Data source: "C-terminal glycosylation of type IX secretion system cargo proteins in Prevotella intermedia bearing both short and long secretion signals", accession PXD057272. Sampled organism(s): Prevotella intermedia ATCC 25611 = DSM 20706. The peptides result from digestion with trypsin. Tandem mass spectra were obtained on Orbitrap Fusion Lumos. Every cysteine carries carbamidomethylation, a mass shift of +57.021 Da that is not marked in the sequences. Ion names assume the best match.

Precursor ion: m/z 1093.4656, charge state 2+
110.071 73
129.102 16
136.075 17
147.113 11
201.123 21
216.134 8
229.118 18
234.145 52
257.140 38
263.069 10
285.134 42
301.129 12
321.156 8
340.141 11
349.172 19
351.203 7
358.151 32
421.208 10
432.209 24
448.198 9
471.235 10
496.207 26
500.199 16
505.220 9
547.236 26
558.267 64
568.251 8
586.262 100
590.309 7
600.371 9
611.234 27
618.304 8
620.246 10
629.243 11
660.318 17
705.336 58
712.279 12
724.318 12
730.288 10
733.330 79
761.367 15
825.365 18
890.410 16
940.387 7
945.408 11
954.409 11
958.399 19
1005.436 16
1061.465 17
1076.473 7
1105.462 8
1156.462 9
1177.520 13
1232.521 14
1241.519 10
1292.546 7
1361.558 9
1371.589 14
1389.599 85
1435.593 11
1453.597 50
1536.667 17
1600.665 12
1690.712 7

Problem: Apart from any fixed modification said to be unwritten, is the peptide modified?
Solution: Yes. On the peptide: oxidation on M16.

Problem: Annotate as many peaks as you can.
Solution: {"immonium H": 110.071, "y1-H2O": 129.102, "immonium Y": 136.075, "y1": 147.113, "a2": 201.123, "y2-H2O": 216.134, "b2": 229.118, "y2": 234.145, "int HF-CO": 257.140, "int DM(+15.99)": 263.069, "int HF": 285.134, "int YH": 301.129, "y3": 349.172, "int GYH": 358.151, "y4-CH4SO": 432.209, "int YHF": 448.198, "int IGYH": 471.235, "y4": 496.207, "int PDTAD": 500.199, "int GYHF": 505.220, "y5-CH4SO": 547.236, "a5": 558.267, "b5-H2O": 568.251, "b5": 586.262, "y5": 611.234, "int PDTADE": 629.243, "y6-CH4SO": 660.318, "a6": 705.336, "y6": 724.318, "b6": 733.330, "y7-CH4SO": 761.367, "y7": 825.365, "y8-CH4SO": 890.410, "b8": 945.408, "y8": 954.409, "y9-CH4SO": 1005.436, "precursor-CH4SO^2+": 1061.465, "y10-CH4SO": 1076.473, "y11-CH4SO": 1177.520, "b11": 1232.521, "y11": 1241.519, "y12-CH4SO": 1292.546, "b12": 1361.558, "y13-CH4SO": 1389.599, "y13-H2O": 1435.593, "y13": 1453.597, "y14-CH4SO": 1536.667, "y14": 1600.665, "b15": 1690.712}

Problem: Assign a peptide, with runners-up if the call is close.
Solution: DIGYHFPDTADETLDM(+15.99)DSK
Reliability: 99%
Close rivals: none

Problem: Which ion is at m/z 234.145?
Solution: The annotation at m/z 234.145 is y2, which stands for the last 2 residues (SK), charge 1+.

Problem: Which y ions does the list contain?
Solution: y1, y2, y3, y4, y5, y6, y7, y8, y11, y13 and y14.